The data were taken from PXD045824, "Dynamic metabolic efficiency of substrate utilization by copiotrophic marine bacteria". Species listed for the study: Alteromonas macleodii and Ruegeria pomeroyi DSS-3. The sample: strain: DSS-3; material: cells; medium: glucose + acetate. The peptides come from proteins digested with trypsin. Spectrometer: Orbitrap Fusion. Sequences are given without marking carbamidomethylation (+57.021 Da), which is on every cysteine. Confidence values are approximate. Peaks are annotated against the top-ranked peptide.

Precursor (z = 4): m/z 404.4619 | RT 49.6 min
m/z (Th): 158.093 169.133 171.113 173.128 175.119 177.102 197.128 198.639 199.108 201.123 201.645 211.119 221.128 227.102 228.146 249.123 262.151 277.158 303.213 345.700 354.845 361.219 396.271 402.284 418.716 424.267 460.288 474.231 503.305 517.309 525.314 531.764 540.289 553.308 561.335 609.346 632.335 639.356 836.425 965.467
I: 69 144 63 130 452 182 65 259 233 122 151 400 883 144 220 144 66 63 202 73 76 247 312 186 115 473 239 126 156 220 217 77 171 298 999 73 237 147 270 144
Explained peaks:
y1 +R	175.119
y2 +K	303.213
y3 +V	402.284
y3++	201.645
y4 +D	517.309
y5 +D	632.335
y8 +EGF	965.467
y9++ +P	531.764
y9+++	354.845
b2 +AR	228.146
b4 +PV	424.267
b5 +E	553.308
b5++	277.158
b8 +PEG	836.425
b8++	418.716
y1-NH3	158.093
y8-H2O++	474.231
b2-NH3	211.119
a4	396.271
a5	525.314
PV-CO internal	169.133
PV internal	197.128
EP-CO internal	199.108
EP internal	227.102
Best hit: ARPVEPEGFDDVKR - 0.99
Mods: none | Formula: C70H111N21O23 | Precursor mass error: +1.4 ppm | Share of listed intensity explained: 55% | Bonds covered: 10 of 13 | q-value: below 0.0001 | Taxon: Ruegeria pomeroyi | Residues the ladder does not order: A1-R2, P3-V4, E7-G8